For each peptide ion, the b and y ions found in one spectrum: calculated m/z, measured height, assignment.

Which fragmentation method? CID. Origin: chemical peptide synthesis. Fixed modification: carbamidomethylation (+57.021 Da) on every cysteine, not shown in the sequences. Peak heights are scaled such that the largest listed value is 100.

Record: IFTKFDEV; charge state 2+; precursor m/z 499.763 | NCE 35
```
247.129 [2.4] = y2
261.160 [31.7] = b2
362.207 [4.9] = b3
441.224 [14.6] = b7++
637.371 [7.3] = b5
738.367 [100.0] = y6
752.398 [4.9] = b6
881.440 [17.1] = b7
885.435 [12.2] = y7
```

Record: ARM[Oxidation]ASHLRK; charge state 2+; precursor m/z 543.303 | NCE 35
```
228.146 [13.0] = b2
303.214 [1.0] = y2
375.181 [10.0] = b3
429.734 [13.0] = y7++
446.218 [3.0] = b4
640.389 [10.0] = y5
711.426 [23.0] = y6
858.461 [100.0] = y7
939.494 [1.0] = b8
```

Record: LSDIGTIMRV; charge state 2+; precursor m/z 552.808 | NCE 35
```
201.123 [17.0] = b2
274.187 [13.0] = y2
316.150 [32.0] = b3
405.228 [36.0] = y3
429.234 [43.0] = b4
452.750 [8.0] = y8++
486.256 [22.0] = b5
494.268 [97.0] = b9++
496.266 [7.0] = y9++
518.312 [21.0] = y4
587.304 [10.0] = b6
619.360 [22.0] = y5
676.381 [100.0] = y6
700.388 [14.0] = b7
789.465 [17.0] = y7
831.428 [7.0] = b8
904.492 [53.0] = y8
987.529 [3.0] = b9
991.524 [4.0] = y9
```

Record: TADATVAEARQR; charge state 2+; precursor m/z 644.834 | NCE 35
```
288.119 [3.0] = b3
303.178 [3.0] = y2
365.701 [1.0] = y6++
460.204 [1.0] = b5
465.759 [3.0] = y8++
501.278 [100.0] = y9++
530.316 [12.0] = y4
559.272 [11.0] = b6
594.310 [3.0] = y11++
659.358 [1.0] = y5
730.395 [4.0] = y6
829.464 [2.0] = y7
930.512 [1.0] = y8
986.490 [3.0] = b10
1114.549 [4.0] = b11
```

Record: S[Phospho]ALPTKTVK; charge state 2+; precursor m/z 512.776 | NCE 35
```
147.113 [1.0] = y1
239.043 [2.0] = b2
246.181 [1.0] = y2
337.216 [22.0] = y6++
347.229 [3.0] = y3
352.127 [23.0] = b3
393.758 [15.0] = y7++
429.276 [14.0] = y8++
475.324 [1.0] = y4
576.372 [2.0] = y5
673.424 [100.0] = y6
786.508 [3.0] = y7
878.438 [4.0] = b8
```

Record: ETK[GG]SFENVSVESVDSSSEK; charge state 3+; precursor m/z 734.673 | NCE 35
```
231.098 [3.0] = b2
276.155 [3.0] = y2
326.643 [3.0] = y6++
354.172 [2.0] = b5++
363.187 [10.0] = y3
376.177 [2.0] = y7++
418.693 [2.0] = b6++
419.693 [5.0] = y8++
450.219 [16.0] = y4
473.235 [10.0] = b3
484.214 [7.0] = y9++
525.249 [7.0] = b8++
533.749 [16.0] = y10++
537.251 [25.0] = y5
560.267 [11.0] = b4
568.765 [18.0] = b9++
577.265 [25.0] = y11++
618.299 [27.0] = b10++
626.799 [16.0] = y12++
652.278 [100.0] = y6
682.820 [36.0] = b11++
683.820 [30.0] = y13++
707.336 [21.0] = b5
748.342 [2.0] = y14++
751.347 [44.0] = y7
775.870 [17.0] = b13++
821.876 [7.0] = y15++
833.384 [25.0] = b14++
836.378 [8.0] = b6
838.379 [73.0] = y8
865.392 [11.0] = y16++
876.900 [20.0] = b15++
920.416 [18.0] = b16++
950.421 [8.0] = b7
963.932 [3.0] = b17++
967.421 [79.0] = y9
986.461 [9.0] = y17++
1028.453 [18.0] = b18++
1049.490 [17.0] = b8
1066.490 [16.0] = y10
1136.522 [11.0] = b9
1153.522 [26.0] = y11
1235.590 [5.0] = b10
```

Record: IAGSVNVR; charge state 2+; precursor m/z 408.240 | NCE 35
```
175.119 [6.0] = y1
185.128 [33.0] = b2
242.150 [3.0] = b3
274.187 [2.0] = y2
287.669 [1.0] = y5++
316.180 [2.0] = y6++
329.182 [4.0] = b4
351.698 [3.0] = y7++
388.230 [9.0] = y3
428.250 [3.0] = b5
487.299 [10.0] = y4
574.331 [4.0] = y5
631.352 [100.0] = y6
641.362 [3.0] = b7
702.389 [19.0] = y7
```

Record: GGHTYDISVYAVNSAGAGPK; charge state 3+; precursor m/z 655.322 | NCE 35
```
244.166 [6.0] = y2
301.187 [19.0] = y3
351.182 [2.0] = y8++
372.224 [8.0] = y4
400.717 [5.0] = y9++
429.246 [43.0] = y5
436.235 [5.0] = y10++
465.719 [15.0] = b9++
500.283 [32.0] = y6
516.220 [2.0] = b5
517.767 [32.0] = y11++
547.251 [20.0] = b10++
567.301 [5.0] = y12++
582.770 [100.0] = b11++
587.315 [36.0] = y7
610.817 [2.0] = y13++
631.247 [3.0] = b6
632.304 [89.0] = b12++
689.325 [24.0] = b13++
701.358 [63.0] = y8
724.873 [2.0] = y15++
732.841 [41.0] = b14++
744.331 [4.0] = b7
768.360 [25.0] = b15++
796.871 [10.0] = b16++
800.426 [43.0] = y9
831.363 [5.0] = b8
832.389 [40.0] = b17++
856.928 [1.0] = y17++
860.900 [17.0] = b18++
871.463 [16.0] = y10
909.426 [1.0] = b19++
930.432 [22.0] = b9
1034.526 [16.0] = y11
1093.495 [8.0] = b10
1133.595 [2.0] = y12
1164.532 [11.0] = b11
1263.600 [2.0] = b12
```

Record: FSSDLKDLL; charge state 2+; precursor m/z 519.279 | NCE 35
```
235.108 [18.0] = b2
245.186 [9.0] = y2
322.140 [2.0] = b3
358.713 [3.0] = y6++
397.190 [26.0] = b7++
437.167 [8.0] = b4
453.732 [100.0] = b8++
488.308 [11.0] = y4
550.251 [6.0] = b5
601.392 [8.0] = y5
678.346 [3.0] = b6
716.419 [7.0] = y6
793.373 [24.0] = b7
803.451 [45.0] = y7
890.483 [4.0] = y8
906.457 [38.0] = b8
```

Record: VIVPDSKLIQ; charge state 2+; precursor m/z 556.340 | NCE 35
```
213.160 [30.0] = b2
260.160 [1.0] = y2
312.228 [33.0] = b3
400.729 [17.0] = y7++
450.263 [40.0] = y8++
524.308 [2.0] = b5
588.372 [1.0] = y5
703.398 [2.0] = y6
800.451 [100.0] = y7
852.519 [2.0] = b8
899.520 [21.0] = y8
965.603 [12.0] = b9
```

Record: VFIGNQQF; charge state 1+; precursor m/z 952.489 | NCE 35
```
294.145 [2.0] = y2
422.203 [6.0] = y3
531.293 [5.0] = b5
536.246 [3.0] = y4
593.268 [12.0] = y5
659.351 [19.0] = b6
706.352 [100.0] = y6
787.410 [48.0] = b7
853.420 [3.0] = y7
```

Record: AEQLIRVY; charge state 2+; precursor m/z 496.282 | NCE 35
```
182.081 [37.0] = y1
201.087 [11.0] = b2
281.150 [70.0] = y2
329.146 [20.0] = b3
356.211 [17.0] = b6++
396.242 [48.0] = y6++
405.745 [24.0] = b7++
437.251 [57.0] = y3
442.230 [30.0] = b4
460.764 [1.0] = y7++
550.335 [40.0] = y4
555.314 [36.0] = b5
663.419 [28.0] = y5
711.415 [100.0] = b6
791.477 [26.0] = y6
810.483 [79.0] = b7
```